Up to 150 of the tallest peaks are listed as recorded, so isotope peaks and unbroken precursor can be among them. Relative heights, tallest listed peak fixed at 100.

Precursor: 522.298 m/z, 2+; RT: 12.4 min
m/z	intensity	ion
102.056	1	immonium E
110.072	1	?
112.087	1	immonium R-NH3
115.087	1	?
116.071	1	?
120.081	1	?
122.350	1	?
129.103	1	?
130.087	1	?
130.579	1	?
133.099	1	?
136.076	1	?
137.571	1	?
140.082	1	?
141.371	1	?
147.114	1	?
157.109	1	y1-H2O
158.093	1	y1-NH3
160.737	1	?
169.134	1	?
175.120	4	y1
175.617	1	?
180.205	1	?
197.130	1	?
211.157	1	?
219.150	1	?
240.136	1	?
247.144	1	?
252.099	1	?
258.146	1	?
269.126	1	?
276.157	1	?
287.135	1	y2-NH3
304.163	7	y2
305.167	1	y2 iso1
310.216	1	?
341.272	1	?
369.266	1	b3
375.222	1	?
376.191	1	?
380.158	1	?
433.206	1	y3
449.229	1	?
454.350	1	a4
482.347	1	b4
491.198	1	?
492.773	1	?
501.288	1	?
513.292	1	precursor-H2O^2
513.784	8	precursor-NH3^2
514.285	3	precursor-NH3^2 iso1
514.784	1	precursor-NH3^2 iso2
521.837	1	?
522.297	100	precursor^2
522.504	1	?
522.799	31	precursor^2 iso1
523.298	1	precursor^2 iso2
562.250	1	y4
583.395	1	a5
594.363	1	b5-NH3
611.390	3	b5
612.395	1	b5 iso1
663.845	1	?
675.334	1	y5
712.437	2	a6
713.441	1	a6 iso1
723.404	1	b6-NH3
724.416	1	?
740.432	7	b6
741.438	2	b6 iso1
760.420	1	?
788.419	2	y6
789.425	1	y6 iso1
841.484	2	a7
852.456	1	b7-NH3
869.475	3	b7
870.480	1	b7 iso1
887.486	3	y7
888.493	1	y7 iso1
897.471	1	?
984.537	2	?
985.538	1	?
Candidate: RVLLEEER
Reliability: 99%
Competing matches: none
Intensity explained: 91%
Bonds covered: 7 of 7
Protein: Small ribosomal subunit protein bS1 (rpsA, Q726F8)
Protein positions: 187-194
Measured neutral mass: 1042.581 Da
Order not shown by the fragments: none

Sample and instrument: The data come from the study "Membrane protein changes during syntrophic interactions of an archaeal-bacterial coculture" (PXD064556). The study covers Nitratidesulfovibrio vulgaris str. Hildenborough and Methanococcus maripaludis S2. For digestion, trypsin was used. MS/MS on Orbitrap Exploris 480, fragmentation by HCD.